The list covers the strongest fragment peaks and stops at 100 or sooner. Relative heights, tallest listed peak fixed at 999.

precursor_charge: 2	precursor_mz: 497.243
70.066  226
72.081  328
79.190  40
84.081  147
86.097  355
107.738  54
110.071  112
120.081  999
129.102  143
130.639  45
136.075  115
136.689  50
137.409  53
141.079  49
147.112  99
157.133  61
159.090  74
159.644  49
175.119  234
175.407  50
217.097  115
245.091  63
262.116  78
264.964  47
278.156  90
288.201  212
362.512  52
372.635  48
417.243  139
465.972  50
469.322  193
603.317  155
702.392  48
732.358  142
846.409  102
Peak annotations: y1 +R (175.119) | y2 +L (288.201) | y3 +E (417.243) | y4 +W (603.317) | y5 +E (732.358) | y6 +N (846.409) | b2 +FN (262.116) | b2-NH3 (245.091) | L/I immonium (86.097) | F immonium (120.081) | W immonium (159.090)
Possible sequences: {"FNEWELR": "confident, 99%"}
PTMs: none
Chemical formula: C46H64N12O13
Calculated monoisotopic mass: 992.4716 Da
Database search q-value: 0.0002
Protein match: proline--tRNA ligase (ASPBRDRAFT_187593, A0A1L9U5D7)
Order taken from the database: none

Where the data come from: Sample from Aspergillus brasiliensis CBS 101740. The sample: strain: CBS 101740; material: conidia; treatment: pulsed light; dose: 1.24 J/cm2. The enzyme used for digestion was trypsin. The instrument in this experiment was Q Exactive HF.